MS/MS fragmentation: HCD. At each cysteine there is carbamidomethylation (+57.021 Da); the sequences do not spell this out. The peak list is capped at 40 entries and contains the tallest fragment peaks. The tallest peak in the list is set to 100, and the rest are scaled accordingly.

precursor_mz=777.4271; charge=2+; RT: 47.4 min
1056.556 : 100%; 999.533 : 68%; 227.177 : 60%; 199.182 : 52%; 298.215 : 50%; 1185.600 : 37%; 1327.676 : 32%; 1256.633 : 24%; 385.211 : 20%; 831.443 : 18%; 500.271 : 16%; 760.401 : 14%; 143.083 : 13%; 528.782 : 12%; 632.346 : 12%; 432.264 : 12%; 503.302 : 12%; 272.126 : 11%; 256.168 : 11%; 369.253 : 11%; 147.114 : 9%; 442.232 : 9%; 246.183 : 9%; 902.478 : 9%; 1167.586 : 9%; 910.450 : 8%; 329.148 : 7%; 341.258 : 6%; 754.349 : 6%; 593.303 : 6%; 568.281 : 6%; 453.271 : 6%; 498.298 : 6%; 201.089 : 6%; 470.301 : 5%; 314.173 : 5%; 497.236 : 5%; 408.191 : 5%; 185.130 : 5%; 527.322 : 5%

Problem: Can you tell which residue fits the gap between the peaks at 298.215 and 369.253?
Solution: They sit 71.038 apart, and that matches alanine (A) (residue mass 71.037).

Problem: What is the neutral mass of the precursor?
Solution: 1552.840 Da, the result of (m/z minus 1.00728) times 2.

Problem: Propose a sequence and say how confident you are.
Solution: LLAAEGPAAQEAWVK
Conf.: 0.99

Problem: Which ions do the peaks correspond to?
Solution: 143.083 internal-AA; 147.114 y1; 185.130 internal-LA; 199.182 a2; 201.089 internal-AE; 227.177 b2; 246.183 y2; 256.168 internal-LAA; 272.126 internal-AAE; 298.215 b3; 329.148 internal-AQE; 341.258 a4; 369.253 b4; 385.211 internal-LAAE; 432.264 y3; 470.301 a5; 497.236 internal-PAAQE; 498.298 b5; 500.271 y9++; 503.302 y4; 528.782 y10++; 568.281 internal-PAAQEA; 593.303 y11++; 632.346 y5; 760.401 y6; 831.443 y7; 902.478 y8; 999.533 y9; 1056.556 y10; 1167.586 y11-H2O; 1185.600 y11; 1256.633 y12; 1327.676 y13

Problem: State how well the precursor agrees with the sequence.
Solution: Theory gives m/z 777.4197; the error is then +9.5 ppm.

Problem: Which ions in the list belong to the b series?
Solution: b2, b3, b4 and b5.

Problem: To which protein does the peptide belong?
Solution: Sesquipedalian-2 (PHETA2, Q6ICB4), residues 100 to 114.